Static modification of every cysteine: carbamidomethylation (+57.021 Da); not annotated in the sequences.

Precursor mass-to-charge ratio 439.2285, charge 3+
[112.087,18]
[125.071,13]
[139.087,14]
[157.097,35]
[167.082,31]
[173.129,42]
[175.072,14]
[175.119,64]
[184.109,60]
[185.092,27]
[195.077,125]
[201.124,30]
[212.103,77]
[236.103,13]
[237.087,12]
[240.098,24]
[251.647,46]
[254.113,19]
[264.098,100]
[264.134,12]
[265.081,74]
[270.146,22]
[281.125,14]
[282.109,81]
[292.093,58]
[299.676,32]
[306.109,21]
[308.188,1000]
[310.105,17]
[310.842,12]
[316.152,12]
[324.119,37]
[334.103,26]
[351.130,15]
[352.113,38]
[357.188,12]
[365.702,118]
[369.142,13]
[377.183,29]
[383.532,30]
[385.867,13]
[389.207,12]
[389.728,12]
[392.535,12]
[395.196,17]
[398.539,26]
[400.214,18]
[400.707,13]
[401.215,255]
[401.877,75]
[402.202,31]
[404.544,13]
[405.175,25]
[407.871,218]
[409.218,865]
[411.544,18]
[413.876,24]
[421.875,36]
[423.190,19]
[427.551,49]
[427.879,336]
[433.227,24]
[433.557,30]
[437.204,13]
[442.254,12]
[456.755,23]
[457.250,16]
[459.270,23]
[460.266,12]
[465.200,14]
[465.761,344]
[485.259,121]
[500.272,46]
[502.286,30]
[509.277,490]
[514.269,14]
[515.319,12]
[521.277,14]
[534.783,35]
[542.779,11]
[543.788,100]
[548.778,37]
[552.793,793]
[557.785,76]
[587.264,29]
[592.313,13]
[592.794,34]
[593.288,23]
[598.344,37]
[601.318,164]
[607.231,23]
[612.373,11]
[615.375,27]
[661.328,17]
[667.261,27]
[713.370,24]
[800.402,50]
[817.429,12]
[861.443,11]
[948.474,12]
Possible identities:
1. NPSSLSDIGNRR	very strong
Modified residues: none | Molecular formula: C52H90N20O20 | Precursor error: -0.3 ppm | Bond coverage: 9 of 11 | Organism: Homo sapiens | Neutral mass: 1314.664 Da
Identified fragments: y5^2 = 308.188, y7^2 = 409.218, y10^2 = 552.793, y9^2 = 509.277, y8^2 = 465.761, y11^3 = 401.215, y11^2 = 601.318, b2-17 = 195.077, y4-17 = 485.259, y6^2 = 365.702, y10-18^2 = 543.788, b3-17 = 282.109, b2 = 212.103, y1 = 175.119, a2 = 184.109, y7-17 = 800.402, y4^2 = 251.647, y9-18^2 = 500.272, int SL-28 = 173.129, y5-17 = 598.344, int PS-28 = 157.097, y5-17^2 = 299.676, int PS-18 = 167.082, int SL = 201.124, p-17^3 = 433.557, y4 = 502.286, int PSSLSD = 587.264, int PS = 185.092, y5 = 615.375, p-18^3 = 433.227, y6-17 = 713.370, y8-18^2 = 456.755, imm. R-17 = 112.087, y7-18^2 = 400.214, y8-17^2 = 457.250, int SS = 175.072, b3-18 = 281.125, b4-17 = 369.142, y11-18^2 = 592.313, y7-17^2 = 400.707, int LSD = 316.152, y7 = 817.429, y6-17^2 = 357.188

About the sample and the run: organism=Homo sapiens. Fragmentation used: HCD.